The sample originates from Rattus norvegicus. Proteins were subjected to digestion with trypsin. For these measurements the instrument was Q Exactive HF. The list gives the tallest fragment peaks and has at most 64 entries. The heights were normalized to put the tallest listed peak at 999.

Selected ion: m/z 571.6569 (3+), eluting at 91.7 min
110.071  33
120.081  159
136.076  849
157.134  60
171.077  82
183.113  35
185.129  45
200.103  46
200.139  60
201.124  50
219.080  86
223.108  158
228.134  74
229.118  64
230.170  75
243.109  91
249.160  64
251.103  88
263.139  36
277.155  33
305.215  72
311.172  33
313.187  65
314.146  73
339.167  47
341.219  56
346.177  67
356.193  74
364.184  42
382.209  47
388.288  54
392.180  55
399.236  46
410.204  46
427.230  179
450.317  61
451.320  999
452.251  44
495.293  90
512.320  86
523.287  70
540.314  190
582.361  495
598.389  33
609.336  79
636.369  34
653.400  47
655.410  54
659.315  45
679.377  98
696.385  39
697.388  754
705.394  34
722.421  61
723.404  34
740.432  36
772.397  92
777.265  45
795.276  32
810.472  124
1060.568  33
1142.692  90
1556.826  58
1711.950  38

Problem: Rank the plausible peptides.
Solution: LAQNILSYLDMK[TMTpro] - very strong, 99%

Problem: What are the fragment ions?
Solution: y1 = 451.320; y2 = 582.361; y3 = 697.388; y4 = 810.472; y6 = 1060.568; b2 = 185.129; b3 = 313.187; b4 = 427.230; b5 = 540.314; b6 = 653.400; b7 = 740.432; y3-H2O = 679.377; b4-NH3 = 410.204; b5-NH3 = 523.287; b6-NH3 = 636.369; b7-H2O = 722.421; b7-NH3 = 723.404; a2 = 157.134; a4 = 399.236; a5 = 512.320; int. LS-H2O = 183.113; int. AQ = 200.103; int. NI-CO = 200.139; int. LS = 201.124; int. SY-CO = 223.108; int. NI = 228.134; int. LD = 229.118; int. QN = 243.109; int. YL-CO = 249.160; int. SY = 251.103; int. YL = 277.155; int. AQN = 314.146; int. NIL = 341.219; int. LSY-H2O = 346.177; int. QNI = 356.193; int. LSY = 364.184; int. YLD = 392.180; imm. Y = 136.076; tag ion = 305.215